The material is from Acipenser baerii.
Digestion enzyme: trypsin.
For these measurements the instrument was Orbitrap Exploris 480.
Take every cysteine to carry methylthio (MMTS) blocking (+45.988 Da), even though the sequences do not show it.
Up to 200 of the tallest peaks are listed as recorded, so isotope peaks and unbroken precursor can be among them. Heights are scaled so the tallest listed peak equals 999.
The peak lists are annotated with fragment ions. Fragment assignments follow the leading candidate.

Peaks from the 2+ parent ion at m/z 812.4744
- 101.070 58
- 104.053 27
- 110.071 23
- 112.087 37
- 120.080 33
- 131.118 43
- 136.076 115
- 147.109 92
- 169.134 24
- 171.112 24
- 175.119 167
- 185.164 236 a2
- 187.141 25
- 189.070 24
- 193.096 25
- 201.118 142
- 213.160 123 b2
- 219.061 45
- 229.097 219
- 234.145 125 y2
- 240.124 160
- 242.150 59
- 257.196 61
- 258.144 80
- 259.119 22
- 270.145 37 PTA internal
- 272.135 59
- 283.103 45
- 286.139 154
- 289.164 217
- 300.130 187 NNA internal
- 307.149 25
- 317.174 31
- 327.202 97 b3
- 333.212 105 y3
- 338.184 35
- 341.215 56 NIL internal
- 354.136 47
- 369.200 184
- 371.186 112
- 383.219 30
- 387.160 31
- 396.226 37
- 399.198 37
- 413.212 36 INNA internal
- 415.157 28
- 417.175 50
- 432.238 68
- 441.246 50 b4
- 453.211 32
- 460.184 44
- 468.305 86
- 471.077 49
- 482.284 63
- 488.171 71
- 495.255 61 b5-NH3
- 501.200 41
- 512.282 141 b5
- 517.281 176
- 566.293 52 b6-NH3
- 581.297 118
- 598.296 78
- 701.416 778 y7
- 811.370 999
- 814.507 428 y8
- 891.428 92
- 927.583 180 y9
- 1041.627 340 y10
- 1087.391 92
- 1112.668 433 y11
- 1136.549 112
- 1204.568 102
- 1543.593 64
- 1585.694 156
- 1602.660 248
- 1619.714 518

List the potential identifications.
VINNAANILPTAVVSK
Est. probability: 0.99

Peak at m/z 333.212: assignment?
The peak at m/z 333.212 is assigned to y3, which represents the last 3 residues (VSK), charge 1+.

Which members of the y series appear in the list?
y2, y3, y7, y8, y9, y10 and y11.

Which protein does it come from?
Vitellogenin (EOD39_12989, A0A662YPP2, Acipenser ruthenus), residues 646 to 661.